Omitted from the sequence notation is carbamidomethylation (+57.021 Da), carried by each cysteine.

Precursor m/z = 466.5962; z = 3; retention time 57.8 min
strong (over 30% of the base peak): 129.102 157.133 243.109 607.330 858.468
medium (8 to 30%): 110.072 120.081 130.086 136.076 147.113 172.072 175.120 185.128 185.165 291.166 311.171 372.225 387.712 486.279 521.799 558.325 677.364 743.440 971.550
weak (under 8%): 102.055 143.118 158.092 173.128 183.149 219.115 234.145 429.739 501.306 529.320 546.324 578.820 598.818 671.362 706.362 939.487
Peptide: ALGNAIDGKGPIGSK
Reliability: 0.99
Mods: none
Elemental formula: C60H104N18O20
Calculated mass: 1396.7674 Da
Error: -0.5 ppm
Share of listed intensity explained: 71%
Backbone bonds with an ion: 11 of 14
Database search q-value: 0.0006
Protein: ATP synthase F(1) complex subunit alpha, mitochondrial (Atp5f1a, Q03265)
Precursor neutral mass: 1396.767 Da
Termini: one end was not made by the enzyme
Residues whose order the peaks leave open: A1-L2, G8-K9, P11-I12
Ion assignments: [(147.113, "y1"), (234.145, "y2"), (291.166, "y3"), (501.306, "y5"), (558.325, "y6"), (743.440, "y8"), (372.225, "y8²⁺"), (858.468, "y9"), (429.739, "y9²⁺"), (971.550, "y10"), (486.279, "y10²⁺"), (521.799, "y11²⁺"), (578.820, "y12²⁺"), (607.330, "y13²⁺"), (185.128, "b2"), (129.102, "y1-H2O"), (130.086, "y1-NH3"), (598.818, "y13-NH3²⁺"), (157.133, "a2"), (172.072, "int. GN"), (243.109, "int. GNA")]

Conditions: Source organism: Mus musculus. Sample details: genotype: wild type; material: skeletal muscle; extract: integral membrane fraction (carbonate-extracted); time: adult. The proteins had been digested by trypsin.